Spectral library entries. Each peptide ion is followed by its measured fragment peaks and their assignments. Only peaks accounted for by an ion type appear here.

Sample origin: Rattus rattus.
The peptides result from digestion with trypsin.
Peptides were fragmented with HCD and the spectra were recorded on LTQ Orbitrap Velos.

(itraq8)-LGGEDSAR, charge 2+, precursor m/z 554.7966
102.055	15	E immonium
112.087	15	R-NH3 immonium
158.093	56	y1-NH3
175.119	100	y1
229.130	16	y2-NH3
244.094	9	internal GGE
246.157	12	y2
284.088	5	internal GED-H2O
302.099	7	internal GED
305.208	5	whole tag
315.178	5	y3-H2O
316.162	10	y3-NH3
333.189	63	y3
359.121	8	internal GGED
418.295	11	b1
431.190	6	y4-NH3
448.216	14	y4
475.317	6	b2
532.337	4	b3
691.303	7	y7
Reliability: 99%

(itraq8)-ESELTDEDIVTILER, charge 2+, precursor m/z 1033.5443
102.055	7	E immonium
112.087	8	R-NH3 immonium
158.092	16	y1-NH3
175.119	100	y1
187.144	14	internal LT-CO
199.071	9	internal SE-H2O
201.124	15	internal VT
213.160	7	internal IV
215.139	28	internal LT
217.082	25	internal SE
243.134	14	internal EL
245.077	19	internal DE
287.135	14	y2-NH3
296.197	19	internal IVT-H2O
304.162	12	y2
305.208	8	whole tag
314.207	12	internal IVT
328.115	9	internal TDE-H2O
330.166	8	internal SEL
346.124	11	internal TDE
360.104	20	internal DED
400.219	19	y3-NH3
406.256	16	a1
417.245	19	y3
434.252	95	b1
461.152	28	internal TDED
493.289	10	a2
503.273	12	b2-H2O
521.283	31	b2
530.330	16	y4
622.331	22	a3
631.378	17	y5
632.318	13	b3-H2O
650.327	52	b3
730.446	11	y6
763.410	22	b4
843.531	52	y7
864.461	9	b5
958.555	10	y8
979.485	11	b6
1087.601	18	y9
1223.556	16	b8
Reliability: 99%